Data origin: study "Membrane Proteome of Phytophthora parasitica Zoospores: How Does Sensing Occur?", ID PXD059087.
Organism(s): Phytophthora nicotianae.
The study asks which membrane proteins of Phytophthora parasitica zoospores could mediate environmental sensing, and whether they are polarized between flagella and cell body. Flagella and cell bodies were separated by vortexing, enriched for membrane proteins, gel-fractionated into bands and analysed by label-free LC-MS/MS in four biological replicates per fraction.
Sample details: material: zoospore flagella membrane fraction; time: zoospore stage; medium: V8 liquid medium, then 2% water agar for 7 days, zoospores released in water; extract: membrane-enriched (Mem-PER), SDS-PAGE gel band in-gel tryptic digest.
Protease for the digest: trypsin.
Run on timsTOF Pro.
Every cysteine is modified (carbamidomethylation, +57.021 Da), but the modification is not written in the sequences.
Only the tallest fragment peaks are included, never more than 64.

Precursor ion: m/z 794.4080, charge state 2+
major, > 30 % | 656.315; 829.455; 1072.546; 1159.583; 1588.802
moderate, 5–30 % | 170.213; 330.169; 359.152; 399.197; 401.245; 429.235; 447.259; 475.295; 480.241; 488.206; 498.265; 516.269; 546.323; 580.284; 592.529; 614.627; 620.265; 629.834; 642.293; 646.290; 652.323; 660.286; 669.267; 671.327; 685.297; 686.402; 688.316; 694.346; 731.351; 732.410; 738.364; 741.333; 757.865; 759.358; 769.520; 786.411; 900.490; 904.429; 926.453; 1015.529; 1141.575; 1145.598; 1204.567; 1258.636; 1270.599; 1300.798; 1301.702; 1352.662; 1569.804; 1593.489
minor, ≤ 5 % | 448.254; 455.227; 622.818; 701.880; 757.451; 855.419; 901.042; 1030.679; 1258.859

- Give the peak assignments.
  1159.583 -> y11+; 829.455 -> y7+; 1072.546 -> y10+; 1258.636 -> y12+; 900.490 -> y8+; 629.834 -> y12++; 546.323 -> y5+; 429.235 -> b4+; 759.358 -> b8+; 732.410 -> y6+; 1015.529 -> y9+; 694.346 -> y13++; 688.316 -> b7+; 1141.575 -> b11+; 1352.662 -> b13-H2O+; 447.259 -> y4+; 741.333 -> b8-H2O+; 498.265 -> b5-H2O+; 516.269 -> b5+; 330.169 -> b3+; 580.284 -> y11++

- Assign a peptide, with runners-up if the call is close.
  1. LSEVSGDAPWVQTAK (prob. 0.99)